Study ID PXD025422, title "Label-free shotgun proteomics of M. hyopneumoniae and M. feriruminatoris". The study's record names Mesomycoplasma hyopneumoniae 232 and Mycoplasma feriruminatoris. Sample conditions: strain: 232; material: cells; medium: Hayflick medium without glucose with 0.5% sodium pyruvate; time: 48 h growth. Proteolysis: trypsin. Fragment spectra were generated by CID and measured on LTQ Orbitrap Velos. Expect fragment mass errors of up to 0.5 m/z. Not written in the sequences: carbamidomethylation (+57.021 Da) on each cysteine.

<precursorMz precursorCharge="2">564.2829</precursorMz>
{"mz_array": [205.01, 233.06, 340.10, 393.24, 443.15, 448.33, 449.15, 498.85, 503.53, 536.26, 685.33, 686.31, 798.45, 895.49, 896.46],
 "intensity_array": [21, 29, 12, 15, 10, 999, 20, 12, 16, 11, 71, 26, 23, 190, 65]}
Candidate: MTPLEYFAR
Assignment confidence: 99%
Next best: nothing close
Mods: none; Matched intensity: 95%; Residues whose order the peaks leave open: M1-T2, E5-Y6, F7-R9
What each peak is: a2 (205.01); b2 (233.06); y3 (393.24); b4 (443.15); y7^2 (448.33); y5 (685.33); y5 13C (686.31); y6 (798.45); y7 (895.49); y7 13C (896.46)